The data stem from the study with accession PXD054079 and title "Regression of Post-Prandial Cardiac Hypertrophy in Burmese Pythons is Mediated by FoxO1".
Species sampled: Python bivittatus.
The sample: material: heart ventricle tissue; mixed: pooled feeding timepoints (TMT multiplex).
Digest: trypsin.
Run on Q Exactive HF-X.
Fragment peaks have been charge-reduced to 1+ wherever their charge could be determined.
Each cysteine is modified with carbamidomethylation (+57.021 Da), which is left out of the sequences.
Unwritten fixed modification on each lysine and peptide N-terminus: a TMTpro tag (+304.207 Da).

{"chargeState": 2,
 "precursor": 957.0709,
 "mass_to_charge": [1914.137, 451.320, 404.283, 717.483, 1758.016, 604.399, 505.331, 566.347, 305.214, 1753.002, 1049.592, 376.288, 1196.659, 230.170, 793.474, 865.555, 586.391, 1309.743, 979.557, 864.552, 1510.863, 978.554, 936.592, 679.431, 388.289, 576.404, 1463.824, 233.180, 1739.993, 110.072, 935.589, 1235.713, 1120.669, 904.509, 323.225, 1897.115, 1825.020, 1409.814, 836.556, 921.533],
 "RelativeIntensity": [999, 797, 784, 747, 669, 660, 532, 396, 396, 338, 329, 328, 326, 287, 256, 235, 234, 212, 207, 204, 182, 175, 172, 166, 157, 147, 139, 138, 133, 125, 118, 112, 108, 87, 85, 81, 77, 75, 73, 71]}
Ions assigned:
* 305.214 = whole tag
* 376.288 = a1
* 404.283 = b1
* 451.320 = y1
* 505.331 = b2
* 566.347 = y2
* 576.404 = a3
* 586.391 = b3-H2O
* 604.399 = b3
* 679.431 = y3
* 717.483 = b4
* 793.474 = y4
* 836.556 = a5
* 864.552 = b5
* 904.509 = y5-NH3
* 921.533 = y5
* 935.589 = b6
* 978.554 = y6
* 979.557 = y6 iso1
* 1049.592 = y7
* 1120.669 = b8
* 1196.659 = y8
* 1309.743 = y9
Ranked matches:
1. VTVLFAGQNIDK 0.99
Modifications: only the fixed ones; Calculated monoisotopic mass: 1912.1279 Da; Precursor mass error: -0.3 ppm; Cleavages seen: 11 of 11; Protein: Filamin-C (FLNC, A0A9F5IMK9); Organism: Python bivittatus; Observed mass: 1912.127 Da; Order not shown by the fragments: none